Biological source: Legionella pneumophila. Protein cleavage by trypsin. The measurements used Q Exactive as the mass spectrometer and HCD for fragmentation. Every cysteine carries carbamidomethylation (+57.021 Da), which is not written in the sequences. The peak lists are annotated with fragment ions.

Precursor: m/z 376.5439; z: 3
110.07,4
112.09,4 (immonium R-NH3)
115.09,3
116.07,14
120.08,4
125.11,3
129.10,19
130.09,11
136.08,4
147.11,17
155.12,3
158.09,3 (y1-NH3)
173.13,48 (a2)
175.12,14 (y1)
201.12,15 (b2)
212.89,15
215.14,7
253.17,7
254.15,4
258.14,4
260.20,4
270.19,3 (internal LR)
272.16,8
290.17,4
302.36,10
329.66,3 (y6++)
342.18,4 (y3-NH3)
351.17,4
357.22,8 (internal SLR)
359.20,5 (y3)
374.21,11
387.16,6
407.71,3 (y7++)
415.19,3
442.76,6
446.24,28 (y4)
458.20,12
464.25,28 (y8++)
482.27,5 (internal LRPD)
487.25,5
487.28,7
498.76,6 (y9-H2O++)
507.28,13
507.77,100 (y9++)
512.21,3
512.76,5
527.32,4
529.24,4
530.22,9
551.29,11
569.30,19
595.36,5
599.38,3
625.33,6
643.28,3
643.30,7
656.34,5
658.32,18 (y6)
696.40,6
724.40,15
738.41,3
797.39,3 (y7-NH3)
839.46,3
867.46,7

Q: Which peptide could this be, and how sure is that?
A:
* LSLRPDSPSR (prob. 0.99)

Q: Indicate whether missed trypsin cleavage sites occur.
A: Zero missed sites.

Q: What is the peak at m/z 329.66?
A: m/z 329.66 = y6++; the last 6 residues (PDSPSR), charge 2+.